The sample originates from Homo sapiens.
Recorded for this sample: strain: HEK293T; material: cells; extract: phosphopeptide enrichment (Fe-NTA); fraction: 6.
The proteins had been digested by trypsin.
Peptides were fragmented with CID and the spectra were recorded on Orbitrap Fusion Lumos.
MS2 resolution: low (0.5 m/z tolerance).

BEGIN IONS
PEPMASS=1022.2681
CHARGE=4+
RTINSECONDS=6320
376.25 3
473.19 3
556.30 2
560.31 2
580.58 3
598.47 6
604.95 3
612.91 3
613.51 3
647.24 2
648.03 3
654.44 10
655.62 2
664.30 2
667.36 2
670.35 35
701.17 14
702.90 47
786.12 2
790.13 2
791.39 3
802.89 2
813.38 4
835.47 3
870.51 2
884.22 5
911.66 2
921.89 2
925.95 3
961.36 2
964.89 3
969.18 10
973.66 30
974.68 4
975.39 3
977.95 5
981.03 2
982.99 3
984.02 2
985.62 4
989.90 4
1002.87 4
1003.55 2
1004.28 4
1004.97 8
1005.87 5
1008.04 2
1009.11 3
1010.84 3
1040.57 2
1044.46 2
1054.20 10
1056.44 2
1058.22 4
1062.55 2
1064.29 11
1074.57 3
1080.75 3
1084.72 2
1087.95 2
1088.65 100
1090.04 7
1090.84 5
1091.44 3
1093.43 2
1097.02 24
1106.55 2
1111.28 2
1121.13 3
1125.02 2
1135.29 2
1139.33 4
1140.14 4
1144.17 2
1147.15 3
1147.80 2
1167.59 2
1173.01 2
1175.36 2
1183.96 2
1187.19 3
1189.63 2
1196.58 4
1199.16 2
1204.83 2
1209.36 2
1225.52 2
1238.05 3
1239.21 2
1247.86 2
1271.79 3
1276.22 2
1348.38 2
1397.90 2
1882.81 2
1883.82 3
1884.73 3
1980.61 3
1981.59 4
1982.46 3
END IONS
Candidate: [TMT6plex]-SSSS[Phospho]PELQTLQDILGDPGDK[TMT6plex]ADVGRLS[Phospho]PEVK[TMT6plex]
Probability correct: 0.50
Alternatives: [TMT6plex]-SS[Phospho]SSPELQTLQDILGDPGDK[TMT6plex]ADVGRLS[Phospho]PEVK[TMT6plex] 0.15; [TMT6plex]-SSS[Phospho]SPELQTLQDILGDPGDK[TMT6plex]ADVGRLS[Phospho]PEVK[TMT6plex] 0.15; [TMT6plex]-S[Phospho]SSSPELQTLQDILGDPGDK[TMT6plex]ADVGRLS[Phospho]PEVK[TMT6plex] 0.15
The fragments leave the site open.
Measured neutral mass: 4085.043 Da
Peak labels, assuming the first: 473.19 [b3-H2O], 560.31 [b4-H3PO4], 670.35 [y15-H3PO4³⁺ or b10²⁺], 701.17 [y4], 702.90 [y15³⁺], 1004.97 [y14²⁺ or y15-H3PO4²⁺], 1147.15 [y18-H3PO4²⁺], 1348.38 [b22-H3PO4²⁺], 1397.90 [b23-H3PO4²⁺]